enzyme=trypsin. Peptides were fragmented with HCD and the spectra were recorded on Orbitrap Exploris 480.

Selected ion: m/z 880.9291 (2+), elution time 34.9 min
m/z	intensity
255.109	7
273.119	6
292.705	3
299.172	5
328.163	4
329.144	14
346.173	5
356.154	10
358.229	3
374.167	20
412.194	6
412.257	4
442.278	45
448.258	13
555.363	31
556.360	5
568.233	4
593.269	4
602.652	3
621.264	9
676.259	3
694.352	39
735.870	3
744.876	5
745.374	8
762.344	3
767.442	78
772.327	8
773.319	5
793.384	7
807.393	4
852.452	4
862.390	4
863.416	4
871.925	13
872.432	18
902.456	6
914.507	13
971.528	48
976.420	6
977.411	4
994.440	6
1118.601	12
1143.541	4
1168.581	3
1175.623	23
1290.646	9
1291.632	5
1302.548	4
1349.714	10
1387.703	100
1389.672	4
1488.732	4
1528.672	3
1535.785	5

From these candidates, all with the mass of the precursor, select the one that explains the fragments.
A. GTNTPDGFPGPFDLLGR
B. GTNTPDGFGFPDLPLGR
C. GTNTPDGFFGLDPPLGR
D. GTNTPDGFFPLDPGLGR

The answer is B. Per candidate, the matched b and y ions number 10 for A, 15 for B, 13 for C and 10 for D.

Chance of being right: 0.90
Peak assignments:
- 255.11: b3-H2O
- 273.12: b3
- 346.17: a4
- 356.15: b4-H2O
- 374.17: b4
- 442.28: y4
- 555.36: y5
- 568.23: b6-H2O
- 621.26: int. PDGFGF
- 694.35: y13++
- 735.87: y14-H2O++
- 744.88: y14++
- 745.37: y14++ isotope
- 767.44: y7
- 772.33: b8-H2O
- 773.32: b8-NH3
- 793.38: y15-NH3++
- 871.93: prec-H2O++
- 872.43: prec-NH3++
- 914.51: y8
- 971.53: y9
- 976.42: b10-H2O
- 977.41: b10-NH3
- 994.44: b10
- 1118.60: y10
- 1175.62: y11
- 1290.65: y12
- 1302.55: b13-NH3
- 1387.70: y13
- 1488.73: y14